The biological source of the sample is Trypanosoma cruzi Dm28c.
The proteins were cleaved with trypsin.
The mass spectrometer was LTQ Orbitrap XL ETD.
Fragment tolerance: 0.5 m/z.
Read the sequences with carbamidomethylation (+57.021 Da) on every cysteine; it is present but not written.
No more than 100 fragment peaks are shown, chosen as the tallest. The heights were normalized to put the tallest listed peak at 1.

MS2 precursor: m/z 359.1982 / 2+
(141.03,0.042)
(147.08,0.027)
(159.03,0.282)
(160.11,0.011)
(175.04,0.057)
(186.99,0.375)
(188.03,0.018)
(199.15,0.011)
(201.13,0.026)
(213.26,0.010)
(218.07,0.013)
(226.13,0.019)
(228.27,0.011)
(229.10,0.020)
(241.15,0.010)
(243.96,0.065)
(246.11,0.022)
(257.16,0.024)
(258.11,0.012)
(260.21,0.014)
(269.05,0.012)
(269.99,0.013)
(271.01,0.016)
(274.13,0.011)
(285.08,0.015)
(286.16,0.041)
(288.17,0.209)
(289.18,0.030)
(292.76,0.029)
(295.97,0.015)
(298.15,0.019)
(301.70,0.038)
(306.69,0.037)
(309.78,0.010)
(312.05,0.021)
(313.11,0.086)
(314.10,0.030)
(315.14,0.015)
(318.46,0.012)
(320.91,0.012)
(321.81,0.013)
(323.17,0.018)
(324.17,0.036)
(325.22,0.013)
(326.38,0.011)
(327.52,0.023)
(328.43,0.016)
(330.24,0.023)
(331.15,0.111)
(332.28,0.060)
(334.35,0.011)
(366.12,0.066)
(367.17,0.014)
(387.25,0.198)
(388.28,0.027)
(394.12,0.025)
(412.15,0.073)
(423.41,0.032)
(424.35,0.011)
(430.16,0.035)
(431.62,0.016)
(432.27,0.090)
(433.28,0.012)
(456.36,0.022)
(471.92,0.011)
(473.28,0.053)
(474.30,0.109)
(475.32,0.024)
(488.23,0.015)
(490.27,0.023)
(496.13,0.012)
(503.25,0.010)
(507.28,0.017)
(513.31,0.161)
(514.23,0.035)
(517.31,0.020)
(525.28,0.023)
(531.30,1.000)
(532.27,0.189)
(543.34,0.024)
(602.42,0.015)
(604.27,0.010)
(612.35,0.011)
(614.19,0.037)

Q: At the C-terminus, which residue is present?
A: Arginine (R).

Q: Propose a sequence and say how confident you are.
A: DAGSVLR (very high, 99%)

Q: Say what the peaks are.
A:
175.04: y1
288.17: y2
387.25: y3
474.30: y4
531.30: y5
186.99: b2
331.15: b4
430.16: b5
543.34: b6
456.36: y4-H2O
513.31: y5-H2O
313.11: b4-H2O
412.15: b5-H2O
525.28: b6-H2O
159.03: a2
388.28: y3 isotope
475.32: y4 isotope
532.27: y5 isotope

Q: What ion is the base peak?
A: The signal at m/z 531.30 is annotated y5: the last 5 residues (GSVLR), charge 1+.

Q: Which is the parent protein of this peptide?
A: Histidine ammonia-lyase (TCDM_05967, V5BD20), residues 75 to 81.

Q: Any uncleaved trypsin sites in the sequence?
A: No, none.